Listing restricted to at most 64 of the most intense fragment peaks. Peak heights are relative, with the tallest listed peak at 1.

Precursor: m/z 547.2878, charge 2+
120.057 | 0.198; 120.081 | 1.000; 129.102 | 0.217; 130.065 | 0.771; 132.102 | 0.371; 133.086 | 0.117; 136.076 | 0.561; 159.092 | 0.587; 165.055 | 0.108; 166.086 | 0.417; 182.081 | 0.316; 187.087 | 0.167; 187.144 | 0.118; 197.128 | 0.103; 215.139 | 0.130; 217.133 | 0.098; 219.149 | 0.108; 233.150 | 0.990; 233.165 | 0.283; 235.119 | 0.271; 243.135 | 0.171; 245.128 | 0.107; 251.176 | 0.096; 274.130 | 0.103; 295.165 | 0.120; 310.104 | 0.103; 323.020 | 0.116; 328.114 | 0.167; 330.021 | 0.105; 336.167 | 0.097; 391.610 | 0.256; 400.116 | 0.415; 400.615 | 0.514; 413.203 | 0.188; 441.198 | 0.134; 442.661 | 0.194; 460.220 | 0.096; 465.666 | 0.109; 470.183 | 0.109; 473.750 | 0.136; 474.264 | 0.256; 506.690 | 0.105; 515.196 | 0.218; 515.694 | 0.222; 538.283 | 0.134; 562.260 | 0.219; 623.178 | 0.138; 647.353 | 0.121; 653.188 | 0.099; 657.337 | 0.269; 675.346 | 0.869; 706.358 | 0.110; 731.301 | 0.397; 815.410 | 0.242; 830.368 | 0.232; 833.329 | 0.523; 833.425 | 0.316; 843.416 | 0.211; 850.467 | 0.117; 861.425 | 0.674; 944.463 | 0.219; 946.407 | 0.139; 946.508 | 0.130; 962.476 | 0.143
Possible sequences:
1) HPTPELWTL (prob. 99%)
Chemical formula: C52H76N12O14
Calculated monoisotopic mass: 1092.5604 Da
Precursor mass error: +0.6 ppm
Protein match: tRNA (adenine(58)-N(1))-methyltransferase catalytic subunit TRMT61A (TRMT61A, Q96FX7)
Protein's organism: Homo sapiens
Observed mass: 1092.561 Da
Order not fixed by the main ion series: H1-P2, P4-E5
Annotated peaks: 132.102 [y1], 159.092 [Imm-W], 215.139 [y2-H2O], 233.150 [y2], 235.119 [b2], 336.167 [b3], 538.283 [prec-H2O^2+], 562.260 [b5], 647.353 [a6], 657.337 [b6-H2O], 675.346 [b6], 843.416 [b7-H2O], 861.425 [b7], 944.463 [b8-H2O], 962.476 [b8]

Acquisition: This one is from Homo sapiens. Conditions of this sample: extract: HLA-I bound peptides (immunoprecipitation). The experiment did not involve protease digestion of the sample. The instrument in this experiment was Orbitrap Fusion Lumos; ions were fragmented by HCD.